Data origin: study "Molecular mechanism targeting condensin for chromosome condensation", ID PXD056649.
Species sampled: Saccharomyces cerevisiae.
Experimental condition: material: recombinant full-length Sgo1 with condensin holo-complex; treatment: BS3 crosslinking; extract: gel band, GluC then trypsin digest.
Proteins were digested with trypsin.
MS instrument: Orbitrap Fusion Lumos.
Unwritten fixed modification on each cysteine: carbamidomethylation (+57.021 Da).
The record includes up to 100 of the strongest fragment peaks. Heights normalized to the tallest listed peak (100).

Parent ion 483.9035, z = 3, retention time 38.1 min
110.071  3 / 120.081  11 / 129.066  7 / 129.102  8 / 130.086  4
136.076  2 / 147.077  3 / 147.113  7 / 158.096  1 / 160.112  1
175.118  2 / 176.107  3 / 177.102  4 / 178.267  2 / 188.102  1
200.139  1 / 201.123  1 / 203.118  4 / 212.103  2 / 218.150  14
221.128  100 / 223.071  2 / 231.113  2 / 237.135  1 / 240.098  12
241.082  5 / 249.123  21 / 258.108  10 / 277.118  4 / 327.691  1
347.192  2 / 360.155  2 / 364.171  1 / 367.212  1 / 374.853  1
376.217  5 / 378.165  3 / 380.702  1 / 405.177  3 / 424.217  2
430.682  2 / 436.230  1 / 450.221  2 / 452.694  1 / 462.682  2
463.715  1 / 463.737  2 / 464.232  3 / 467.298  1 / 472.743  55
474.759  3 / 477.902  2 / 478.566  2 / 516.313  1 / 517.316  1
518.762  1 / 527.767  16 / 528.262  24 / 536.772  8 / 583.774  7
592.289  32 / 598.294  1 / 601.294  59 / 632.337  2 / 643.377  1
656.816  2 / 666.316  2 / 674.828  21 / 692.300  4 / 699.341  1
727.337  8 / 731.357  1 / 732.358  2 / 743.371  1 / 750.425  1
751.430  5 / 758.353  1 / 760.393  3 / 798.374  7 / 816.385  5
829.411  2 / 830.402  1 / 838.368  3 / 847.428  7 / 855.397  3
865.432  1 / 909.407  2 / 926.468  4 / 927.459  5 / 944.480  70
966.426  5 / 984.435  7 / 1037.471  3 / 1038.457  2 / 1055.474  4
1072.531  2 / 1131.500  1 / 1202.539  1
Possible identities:
#1 TFEQPSQREEAK | 0.99
Modified residues: none
Formula: C61H96N18O23
Precursor mass error: -0.6 ppm
Measured neutral mass: 1448.689 Da
Termini: one end was not made by the enzyme
Fragment ions: 147.11 y1, 218.15 y2, 347.19 y3, 632.34 y5, 760.39 y6, 380.70 y6 2+, 847.43 y7, 424.22 y7 2+, 944.48 y8, 472.74 y8 2+, 1072.53 y9, 536.77 y9 2+, 601.29 y10 2+, 674.83 y11 2+, 450.22 y11 3+, 249.12 b2, 378.17 b3, 129.10 y1-H2O, 130.09 y1-NH3, 200.14 y2-H2O, 201.12 y2-NH3, 743.37 y6-NH3, 829.41 y7-H2O, 830.40 y7-NH3, 926.47 y8-H2O, 927.46 y8-NH3, 463.74 y8-H2O 2+, 464.23 y8-NH3 2+, 527.77 y9-H2O 2+, 528.26 y9-NH3 2+, 592.29 y10-H2O 2+, 666.32 y11-NH3 2+, 231.11 b2-H2O, 360.16 b3-H2O, 221.13 a2, 477.90 precursor-H2O 3+, 240.10 internal-EQ-H2O, 258.11 internal-EQ, 277.12 internal-FE, 405.18 internal-FEQ, 598.29 internal-PSQRE, 727.34 internal-PSQREE, 120.08 F immonium